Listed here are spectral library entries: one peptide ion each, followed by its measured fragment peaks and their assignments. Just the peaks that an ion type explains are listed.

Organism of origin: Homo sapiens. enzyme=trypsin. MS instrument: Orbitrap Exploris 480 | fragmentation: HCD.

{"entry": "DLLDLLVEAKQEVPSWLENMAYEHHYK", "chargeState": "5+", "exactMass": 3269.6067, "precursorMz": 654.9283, "mass": [129.103, 136.076, 147.113, 159.092, 185.092, 185.166, 200.141, 201.124, 213.160, 229.118, 230.114, 244.093, 258.108, 310.177, 342.202, 353.161, 371.174, 447.237, 457.229, 570.312, 584.294, 602.280, 661.290, 661.788, 683.396, 713.346, 717.831, 810.873, 854.382, 859.375, 876.402, 902.918, 947.432, 1192.519, 1321.566], "intensity": [19, 15, 7, 30, 8, 5, 5, 100, 5, 40, 6, 12, 5, 7, 18, 8, 6, 10, 12, 12, 9, 6, 6, 8, 6, 5, 11, 8, 10, 5, 21, 15, 14, 6, 9], "annotation": ["y1-H2O", "immonium Y", "y1", "immonium W", "int. PS", "int. LV-CO", "int. AK", "a2", "int. LV", "b2", "int. QE-CO", "int. EN", "int. QE", "y2", "b3", "int. PSW-H2O", "int. PSW", "y3", "b4", "b5", "y4", "y14+++", "y10++", "y10++ 13C", "b6", "y5", "y11++", "y12++", "y13++", "y6-NH3", "y6", "y14++", "y7", "y9", "y10"]}
Conf.: near certain

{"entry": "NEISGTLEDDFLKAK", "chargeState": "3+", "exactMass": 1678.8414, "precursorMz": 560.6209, "mass": [120.081, 129.102, 130.086, 147.113, 201.123, 216.098, 218.150, 244.092, 473.234, 501.229, 662.349, 836.453, 965.489, 1078.569], "intensity": [45, 100, 10, 20, 9, 26, 5, 16, 14, 7, 6, 8, 15, 7], "annotation": ["immonium F", "y1-H2O", "y1-NH3", "y1", "y2-NH3", "a2", "y2", "b2", "a5", "b5", "y12++", "y7", "y8", "y9"]}
Conf.: near certain

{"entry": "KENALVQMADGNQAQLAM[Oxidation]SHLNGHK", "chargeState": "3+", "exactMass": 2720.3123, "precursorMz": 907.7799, "mass": [129.102, 130.086, 147.113, 240.134, 455.236, 556.312, 568.323, 655.379, 705.385, 783.430, 792.405, 875.452, 914.478, 946.482, 1010.478, 1025.475, 1059.572, 1083.515, 1123.555, 1251.633, 1271.587, 1322.652], "intensity": [100, 25, 25, 38, 31, 60, 24, 78, 27, 34, 47, 34, 26, 30, 65, 25, 24, 24, 40, 24, 25, 25], "annotation": ["y1-H2O", "y1-NH3", "y1", "b2-H2O", "y4", "b5", "y5", "b6", "y6", "b7", "y7", "y8-CH4SO", "b8", "y9-CH4SO", "y9", "y19-NH3++", "y10-CH4SO", "y20++", "y10", "y11", "b12", "y12"]}
Conf.: near certain